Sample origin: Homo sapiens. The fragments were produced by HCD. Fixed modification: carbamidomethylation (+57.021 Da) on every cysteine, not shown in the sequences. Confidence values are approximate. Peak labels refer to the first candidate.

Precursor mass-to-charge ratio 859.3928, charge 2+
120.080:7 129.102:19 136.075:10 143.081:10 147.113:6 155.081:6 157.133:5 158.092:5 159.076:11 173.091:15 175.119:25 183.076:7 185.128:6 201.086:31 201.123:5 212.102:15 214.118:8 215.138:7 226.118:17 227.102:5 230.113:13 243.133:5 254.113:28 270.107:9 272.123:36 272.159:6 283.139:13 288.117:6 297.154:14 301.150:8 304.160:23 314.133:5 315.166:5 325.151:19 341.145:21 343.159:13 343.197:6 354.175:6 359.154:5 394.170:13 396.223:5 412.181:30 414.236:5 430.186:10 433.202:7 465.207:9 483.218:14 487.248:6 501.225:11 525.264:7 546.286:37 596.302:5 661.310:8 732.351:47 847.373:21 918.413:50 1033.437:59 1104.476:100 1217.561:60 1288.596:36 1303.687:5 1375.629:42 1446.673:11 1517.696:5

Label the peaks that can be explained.
y(1)	175.119
y(2)	304.160
y(3)	433.202
y(4)	546.286
y(5)	661.310
y(6)	732.351
y(7)	847.373
y(8)	918.413
y(9)	1033.437
y(10)	1104.476
y(11)	1217.561
y(12)	1288.596
y(13)	1375.629
y(14)	1446.673
y(15)	1517.696
b(2)	201.086
b(3)	272.123
b(4)	343.159
b(6)	501.225
y(1)-NH3	158.092
b(2)-H2O	183.076
b(3)-H2O	254.113
b(4)-H2O	325.151
b(5)-H2O	412.181
b(6)-H2O	483.218
b(7)-H2O	596.302
a(2)	173.091
a(4)	315.166
int(AA)	143.081
int(AL-CO)	157.133
int(AS)	159.076
int(AL)	185.128
int(AAS-H2O)	212.102
int(AAA)	214.118
int(LE-CO)	215.138
int(AAS)	230.113
int(LE)	243.133
int(SAL)	272.159
int(AAAS)	301.150
int(ASAL)	343.197

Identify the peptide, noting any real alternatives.
EAAASALADADADLEER
Chance of being right: 0.99

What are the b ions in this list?
b2, b3, b4 and b6.